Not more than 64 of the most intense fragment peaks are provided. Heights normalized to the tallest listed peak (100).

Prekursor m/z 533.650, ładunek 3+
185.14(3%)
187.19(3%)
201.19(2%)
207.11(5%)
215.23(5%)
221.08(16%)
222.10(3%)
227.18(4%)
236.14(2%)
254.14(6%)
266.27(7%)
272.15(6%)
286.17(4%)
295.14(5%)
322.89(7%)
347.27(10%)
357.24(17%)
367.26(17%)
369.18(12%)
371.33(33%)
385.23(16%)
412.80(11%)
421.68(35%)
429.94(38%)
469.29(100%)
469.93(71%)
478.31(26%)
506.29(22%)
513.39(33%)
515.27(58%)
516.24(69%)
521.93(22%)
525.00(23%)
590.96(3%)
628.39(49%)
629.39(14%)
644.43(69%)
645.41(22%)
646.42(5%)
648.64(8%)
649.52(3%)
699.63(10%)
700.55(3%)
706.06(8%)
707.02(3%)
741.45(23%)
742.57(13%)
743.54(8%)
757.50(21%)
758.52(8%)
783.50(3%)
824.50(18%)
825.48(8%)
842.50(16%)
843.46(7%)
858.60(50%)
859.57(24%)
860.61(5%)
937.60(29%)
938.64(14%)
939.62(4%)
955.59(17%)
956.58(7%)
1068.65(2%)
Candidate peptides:
#1 LD(cam)TQLITLLPSSLK	50%
#2 (cam)-LDTQLITLLPSSLK	40%
Too few site-determining ions to place the modification firmly.
Source protein: Transcription regulatory protein SNF12 (SNF12, P53628)
Protein positions: 381-394
Taxon: Saccharomyces cerevisiae
Identified fragments (first sequence): 347.27 [y3 +SLK], 266.27 [y5²⁺ +PS], 644.43 [y6 +L], 322.89 [y6²⁺], 757.50 [y7 +L], 858.60 [y8 +T], 429.94 [y8²⁺], 286.17 [b2 +LD(cam)], 515.27 [b4 +TQ], 628.39 [b5 +L], 741.45 [b6 +I], 842.50 [b7 +T], 421.68 [b7²⁺], 955.59 [b8 +L], 478.31 [b8²⁺], 1068.65 [b9 +L], 369.18 [b3-H2O], 824.50 [b7-H2O], 412.80 [b7-H2O²⁺], 937.60 [b8-H2O], 469.29 [b8-H2O²⁺], 629.39 [b5 iso1], 645.41 [y6 iso1], 742.57 [b6 iso1], 758.52 [y7 iso1], 825.48 [b7-H2O iso1], 843.46 [b7 iso1], 859.57 [y8 iso1], 938.64 [b8-H2O iso1], 956.58 [b8 iso1]

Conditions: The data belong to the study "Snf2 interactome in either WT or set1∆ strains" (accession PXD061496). Source species: Saccharomyces cerevisiae. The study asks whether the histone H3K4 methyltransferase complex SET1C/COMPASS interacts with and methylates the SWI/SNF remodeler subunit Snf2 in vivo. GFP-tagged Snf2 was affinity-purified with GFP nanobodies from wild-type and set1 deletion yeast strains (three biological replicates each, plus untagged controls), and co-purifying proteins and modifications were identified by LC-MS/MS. Conditions of this sample: material: Snf2-GFP affinity purification; extract: GFP nanobody pull-down, in-gel trypsin digest. Proteins were proteolysed with trypsin. Acquired on Orbitrap Fusion. The fragment scans are low resolution (about ±0.5 m/z).